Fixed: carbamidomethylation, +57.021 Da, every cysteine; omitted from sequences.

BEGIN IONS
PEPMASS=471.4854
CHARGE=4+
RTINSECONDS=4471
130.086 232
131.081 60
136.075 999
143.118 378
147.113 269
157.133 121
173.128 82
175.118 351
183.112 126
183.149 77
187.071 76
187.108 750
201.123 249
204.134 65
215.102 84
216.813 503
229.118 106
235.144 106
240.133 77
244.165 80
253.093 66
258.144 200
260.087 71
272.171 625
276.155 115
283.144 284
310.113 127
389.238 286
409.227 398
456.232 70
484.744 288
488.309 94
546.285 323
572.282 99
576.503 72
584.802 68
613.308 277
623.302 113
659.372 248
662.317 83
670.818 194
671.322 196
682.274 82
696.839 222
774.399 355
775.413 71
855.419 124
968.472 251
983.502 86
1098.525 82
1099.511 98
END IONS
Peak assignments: 147.113 y1 +K, 276.155 y2 +E, 389.238 y3 +L, 488.309 y4 +V, 855.419 y7 +DDH, 983.502 y8 +K, 1098.525 y9 +D, 623.302 y10^2 +F, 696.839 y11^2 +F, 229.118 b2 +LD, 572.282 b9^2, 130.086 y1-NH3, 258.144 y2-H2O, 201.123 a2, 136.075 immonium Y
Best hit: LDVYFFDKDDHVLEK
Chance of being right: 99%
Mods: none
Monoisotopic mass: 1881.9149 Da
Cleavages seen: 11 of 14

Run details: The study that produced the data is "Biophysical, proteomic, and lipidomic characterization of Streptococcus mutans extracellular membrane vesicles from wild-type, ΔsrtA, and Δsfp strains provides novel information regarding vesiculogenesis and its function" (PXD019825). The material is from Streptococcus mutans serotype C. The sample: material: cytoplasmic membrane; medium: Terleckyj defined medium; genotype: srtA deletion. Enzymatic digestion was performed using trypsin. Measurements were performed with Q Exactive HF as the instrument.